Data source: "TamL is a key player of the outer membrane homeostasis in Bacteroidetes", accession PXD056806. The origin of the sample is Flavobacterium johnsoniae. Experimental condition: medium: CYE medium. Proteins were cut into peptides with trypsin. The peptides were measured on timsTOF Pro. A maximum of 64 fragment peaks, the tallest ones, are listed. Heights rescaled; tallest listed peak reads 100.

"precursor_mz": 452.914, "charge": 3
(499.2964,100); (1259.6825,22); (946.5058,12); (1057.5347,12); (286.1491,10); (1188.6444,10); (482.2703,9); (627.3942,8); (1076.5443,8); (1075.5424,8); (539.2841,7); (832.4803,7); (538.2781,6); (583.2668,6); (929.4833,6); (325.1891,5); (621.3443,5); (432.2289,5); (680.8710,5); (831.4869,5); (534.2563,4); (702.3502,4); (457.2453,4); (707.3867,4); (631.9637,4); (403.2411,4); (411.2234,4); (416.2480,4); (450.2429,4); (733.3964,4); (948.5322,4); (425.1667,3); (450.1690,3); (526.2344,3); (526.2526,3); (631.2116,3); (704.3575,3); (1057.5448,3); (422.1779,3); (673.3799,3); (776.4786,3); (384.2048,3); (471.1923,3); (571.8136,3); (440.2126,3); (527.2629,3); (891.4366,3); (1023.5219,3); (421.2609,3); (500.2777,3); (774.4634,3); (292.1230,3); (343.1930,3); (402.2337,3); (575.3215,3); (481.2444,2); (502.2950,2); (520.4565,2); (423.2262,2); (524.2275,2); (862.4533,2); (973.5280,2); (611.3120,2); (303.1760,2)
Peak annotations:
303.1760,y2
499.2964,y4
627.3942,y5
774.4634,y6
831.4869,y7
416.2480,y7 2+
946.5058,y8
1075.5424,y9
538.2781,y9 2+
1188.6444,y10
1259.6825,y11
411.2234,b4
526.2526,b5
583.2668,b6
286.1491,y2-NH3
482.2703,y4-NH3
929.4833,y8-NH3
1057.5448,y9-H2O
621.3443,y11-H2O 2+
325.1891,int. PVQ
1076.5443,y9 M+1
Match: PAIEDGFKPVQR
How sure: almost certain
Modifications: none
Molecular formula: C61H97N17O18
Calculated monoisotopic mass: 1355.7197 Da
Share of listed intensity explained: 61%
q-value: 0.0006
Neutral mass: 1355.720 Da
Stretches of unproven order: P9-V10, Q11-R12